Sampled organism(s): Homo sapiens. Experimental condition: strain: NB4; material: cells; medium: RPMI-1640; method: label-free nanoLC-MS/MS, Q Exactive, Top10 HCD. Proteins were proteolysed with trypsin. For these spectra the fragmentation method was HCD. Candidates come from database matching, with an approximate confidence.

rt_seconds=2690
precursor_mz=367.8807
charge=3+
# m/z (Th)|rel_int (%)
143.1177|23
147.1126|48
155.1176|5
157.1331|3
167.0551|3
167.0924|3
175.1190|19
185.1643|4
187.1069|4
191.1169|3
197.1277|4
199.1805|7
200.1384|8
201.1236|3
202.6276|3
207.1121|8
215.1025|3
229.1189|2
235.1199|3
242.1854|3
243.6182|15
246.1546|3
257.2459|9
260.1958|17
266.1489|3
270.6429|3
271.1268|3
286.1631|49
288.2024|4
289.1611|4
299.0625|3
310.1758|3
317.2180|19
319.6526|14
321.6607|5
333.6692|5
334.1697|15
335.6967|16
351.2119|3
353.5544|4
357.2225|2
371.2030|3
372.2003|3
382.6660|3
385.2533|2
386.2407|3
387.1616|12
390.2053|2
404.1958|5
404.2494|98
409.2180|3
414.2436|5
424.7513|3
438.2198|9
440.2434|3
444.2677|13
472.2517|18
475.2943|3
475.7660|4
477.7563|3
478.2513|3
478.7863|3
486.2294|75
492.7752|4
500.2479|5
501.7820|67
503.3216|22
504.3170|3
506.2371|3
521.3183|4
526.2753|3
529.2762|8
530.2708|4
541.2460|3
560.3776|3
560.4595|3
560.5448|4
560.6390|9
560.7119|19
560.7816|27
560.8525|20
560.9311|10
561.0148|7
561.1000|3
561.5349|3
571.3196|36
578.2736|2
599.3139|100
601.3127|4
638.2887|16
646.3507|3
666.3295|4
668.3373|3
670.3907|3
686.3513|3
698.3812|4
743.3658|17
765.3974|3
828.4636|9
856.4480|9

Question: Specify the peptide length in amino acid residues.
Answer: Peptide length = 10 residues.

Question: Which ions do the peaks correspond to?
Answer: b5 599.3139 | y4 404.2494 | b4 486.2294 | y9++ 501.7820 | y1 147.1126 | a5 571.3196 | y5 503.3216 | y3 317.2180 | y2 260.1958 | b4++ 243.6182 | y8++ 444.2677 | internal N(deam)RD 387.1616 | internal N(deam)RDI 500.2479 | a2 187.1069 | b6 698.3812 | y9-H2O++ 492.7752 | y4-H2O 386.2407 | b3 371.2030 | internal DI-CO 201.1236 | y4++ 202.6276 | b2 215.1025 | a6 670.3907 | y2-H2O 242.1854 | internal DI 229.1189

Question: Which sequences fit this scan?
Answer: VN(deam)RDIVSGLK
Posterior probability: 99%

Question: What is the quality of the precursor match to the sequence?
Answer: Calculated m/z: 367.8803; error: +1.2 ppm.

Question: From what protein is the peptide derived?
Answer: Rho GDP-dissociation inhibitor 2 (ARHGDIB, P52566), residues 115 to 124.

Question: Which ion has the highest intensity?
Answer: m/z 599.3139 is labelled b5, which refers to the first 5 residues (VNRDI), charge 1+.